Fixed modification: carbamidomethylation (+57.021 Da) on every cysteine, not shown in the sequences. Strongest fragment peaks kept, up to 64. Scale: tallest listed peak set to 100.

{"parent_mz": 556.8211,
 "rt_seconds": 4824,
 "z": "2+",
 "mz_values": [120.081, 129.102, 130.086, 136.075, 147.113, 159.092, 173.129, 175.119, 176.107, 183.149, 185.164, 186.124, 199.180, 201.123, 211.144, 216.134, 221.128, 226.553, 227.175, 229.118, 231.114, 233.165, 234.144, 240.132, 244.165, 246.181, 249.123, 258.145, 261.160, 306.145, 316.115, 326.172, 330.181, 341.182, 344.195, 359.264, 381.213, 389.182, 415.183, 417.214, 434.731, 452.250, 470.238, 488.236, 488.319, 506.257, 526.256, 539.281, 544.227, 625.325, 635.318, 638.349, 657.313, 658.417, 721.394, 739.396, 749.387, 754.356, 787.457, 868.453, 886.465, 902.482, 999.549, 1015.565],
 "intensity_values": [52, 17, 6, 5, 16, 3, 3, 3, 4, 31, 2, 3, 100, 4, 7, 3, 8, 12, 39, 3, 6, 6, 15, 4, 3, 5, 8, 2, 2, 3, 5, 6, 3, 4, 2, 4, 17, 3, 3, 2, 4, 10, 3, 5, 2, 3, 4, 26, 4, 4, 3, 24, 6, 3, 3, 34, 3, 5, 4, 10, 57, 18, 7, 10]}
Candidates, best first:
1) LLFTVSAFSK, 99%
Modifications: none
Elemental formula: C54H85N11O14
Monoisotopic mass: 1111.6277 Da
Mass error: -0.1 ppm
Protein: Fe-S oxidoreductase (Ferpe_0414, H9UAL1)
Protein positions: 33-42
Measured neutral mass: 1111.628 Da
Order not shown by the fragments: none
Ions assigned:
mz,ion
120.081,Imm-F
129.102,y1-H2O
130.086,y1-NH3
147.113,y1
173.129,internal TV-CO
199.180,a2
201.123,internal TV
216.134,y2-H2O
221.128,internal FT-CO
227.175,b2
231.114,internal FT-H2O
233.165,internal LF-CO
234.144,y2
240.132,internal VSA-H2O
249.123,internal FT
258.145,internal VSA
261.160,internal LF
306.145,internal SAF
381.213,y3
434.731,y8-H2O²⁺
452.250,y4
539.281,y5
638.349,y6
721.394,y7-H2O
739.396,y7
868.453,y8-H2O
886.465,y8
999.549,y9

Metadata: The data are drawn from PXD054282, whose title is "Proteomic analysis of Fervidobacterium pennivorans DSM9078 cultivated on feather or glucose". Sample origin: Fervidobacterium pennivorans DSM 9078. Sample conditions: strain: DSM 9078; genome: CP003260. The proteins had been digested by trypsin. The data come from Orbitrap Exploris 480.